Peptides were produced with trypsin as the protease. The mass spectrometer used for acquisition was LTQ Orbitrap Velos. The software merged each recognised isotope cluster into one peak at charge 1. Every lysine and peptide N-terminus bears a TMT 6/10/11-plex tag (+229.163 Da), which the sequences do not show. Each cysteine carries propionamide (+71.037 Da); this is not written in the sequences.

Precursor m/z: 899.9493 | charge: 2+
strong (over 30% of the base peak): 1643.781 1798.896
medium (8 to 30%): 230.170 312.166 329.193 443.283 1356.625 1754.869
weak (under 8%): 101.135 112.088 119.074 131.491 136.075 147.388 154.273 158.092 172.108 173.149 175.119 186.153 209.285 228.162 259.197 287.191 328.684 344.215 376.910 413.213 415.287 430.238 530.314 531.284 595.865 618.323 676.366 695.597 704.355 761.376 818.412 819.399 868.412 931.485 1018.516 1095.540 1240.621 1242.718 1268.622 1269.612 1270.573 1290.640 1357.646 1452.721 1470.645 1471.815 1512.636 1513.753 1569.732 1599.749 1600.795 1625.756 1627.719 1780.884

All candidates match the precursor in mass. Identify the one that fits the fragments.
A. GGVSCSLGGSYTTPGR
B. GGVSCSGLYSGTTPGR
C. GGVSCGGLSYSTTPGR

Answer: C
Tally of matched b and y ions: 14 for A, 13 for B and 19 for C.

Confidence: very high
What each peak is: prec = 1798.896 | y3-NH3 = 312.166 | cleaved tag = 230.170 | y3 = 329.193 | y13 = 1356.625 | b3 = 443.283 | a3 = 415.287 | y11 = 1095.540 | y1 = 175.119 | b9 = 1018.516 | b7 = 818.412 | b4 = 530.314 | b8 = 931.485 | b2 = 344.215 | y12 = 1269.612 | b1 = 287.191 | immonium Y = 136.075 | y8 = 868.412 | y6 = 618.323 | y4 = 430.238 | b11 = 1268.622 | a1 = 259.197 | a5 = 676.366 | b5 = 704.355 | b6 = 761.376 | immonium R-NH3 = 112.088 | a11 = 1240.621 | y5 = 531.284 | b13-H2O = 1452.721 | y4-NH3 = 413.213 | y1-NH3 = 158.092